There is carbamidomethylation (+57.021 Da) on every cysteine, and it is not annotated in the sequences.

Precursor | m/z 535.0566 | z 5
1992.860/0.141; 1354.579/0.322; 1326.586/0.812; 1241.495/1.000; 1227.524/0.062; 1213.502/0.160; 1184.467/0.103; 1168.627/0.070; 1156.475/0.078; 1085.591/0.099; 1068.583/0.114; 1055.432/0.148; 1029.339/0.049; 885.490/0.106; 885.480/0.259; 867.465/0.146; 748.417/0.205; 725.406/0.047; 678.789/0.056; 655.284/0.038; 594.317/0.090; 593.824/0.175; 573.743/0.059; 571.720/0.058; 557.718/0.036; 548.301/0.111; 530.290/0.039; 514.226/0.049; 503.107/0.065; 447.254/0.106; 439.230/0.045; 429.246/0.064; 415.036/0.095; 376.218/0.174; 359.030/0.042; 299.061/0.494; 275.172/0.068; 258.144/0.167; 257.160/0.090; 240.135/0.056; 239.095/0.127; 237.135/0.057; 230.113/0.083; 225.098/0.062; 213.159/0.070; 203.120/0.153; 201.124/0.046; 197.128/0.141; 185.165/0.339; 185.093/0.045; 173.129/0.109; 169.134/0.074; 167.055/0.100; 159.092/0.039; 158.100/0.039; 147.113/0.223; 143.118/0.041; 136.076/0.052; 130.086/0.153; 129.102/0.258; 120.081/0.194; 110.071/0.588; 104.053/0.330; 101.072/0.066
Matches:
  VINDEFGIEEGLMTTVHSITATQK with a calcium ion in place of two protons (+37.947 Da); the site is not settled (high)
Neutral mass: 2670.247 Da
Identified fragments:
immonium Q 101.072
immonium M 104.053
immonium H 110.071
immonium F 120.081
y1-18 129.102
y1-17 130.086
y1 147.113
int(TV-28) 173.129
a2 185.165
int(TV) 201.124
b2 213.159
int(HS) 225.098
int(TQ) 230.113
int(VH) 237.135
y2-18 257.160
y2-17 258.144
y2 275.172
y3 376.218
y4-18 429.246
int(TTVH) 439.230
y4 447.254
y5-18 530.290
y5 548.301
y11(2+) 593.824
y7 748.417
y8-18 867.465
y8 885.480
b9 1055.432
y10 1085.591
a10 1156.475
y11-18 1168.627
b10 1184.467
a11 1213.502
b11 1241.495
a12 1326.586
b12 1354.579
b18-18 1992.860

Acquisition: Proteins were cut into peptides with trypsin. Note that the instrument was Q Exactive. The software merged each recognised isotope cluster into one peak at charge 1.